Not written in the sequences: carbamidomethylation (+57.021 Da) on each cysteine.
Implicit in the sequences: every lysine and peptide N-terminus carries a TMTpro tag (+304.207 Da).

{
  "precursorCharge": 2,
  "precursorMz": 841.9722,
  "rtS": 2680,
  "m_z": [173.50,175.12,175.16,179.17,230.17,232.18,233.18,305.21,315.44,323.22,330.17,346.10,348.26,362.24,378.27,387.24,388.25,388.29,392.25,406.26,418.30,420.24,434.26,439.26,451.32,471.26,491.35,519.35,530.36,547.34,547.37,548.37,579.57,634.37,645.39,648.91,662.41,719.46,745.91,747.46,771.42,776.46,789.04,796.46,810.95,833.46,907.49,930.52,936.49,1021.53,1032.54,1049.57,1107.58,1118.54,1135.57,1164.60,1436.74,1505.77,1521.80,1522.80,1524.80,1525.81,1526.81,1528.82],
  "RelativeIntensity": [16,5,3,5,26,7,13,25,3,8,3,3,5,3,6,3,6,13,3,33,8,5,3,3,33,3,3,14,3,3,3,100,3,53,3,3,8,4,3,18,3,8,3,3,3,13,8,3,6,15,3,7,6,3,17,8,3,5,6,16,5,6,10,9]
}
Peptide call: TIDLCNNPK
Reliability: 99%
Mods: only the fixed ones
Theoretical neutral mass: 1681.9318 Da
Mass error: -1.2 ppm
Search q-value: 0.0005
Measured neutral mass: 1681.930 Da
Residues the ladder does not order: none
Annotation: 451.32 -> y1, 548.37 -> y2, 662.41 -> y3, 776.46 -> y4, 936.49 -> y5, 1049.57 -> y6, 1164.60 -> y7, 406.26 -> b1, 519.35 -> b2, 634.37 -> b3, 747.46 -> b4, 907.49 -> b5, 1021.53 -> b6, 1135.57 -> b7, 530.36 -> y2-H2O, 645.39 -> y3-NH3, 1032.54 -> y6-NH3, 1118.54 -> b7-NH3, 378.27 -> a1, 491.35 -> a2, 719.46 -> a4, 1107.58 -> a7, 833.46 -> prec-NH3++, 305.21 -> whole tag

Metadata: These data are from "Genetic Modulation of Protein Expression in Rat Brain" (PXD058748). The analysed material came from Rattus norvegicus. Conditions of this sample: material: whole brain. Proteins were subjected to digestion with trypsin. The fragmentation method was HCD, and the measurements were made on Orbitrap Fusion.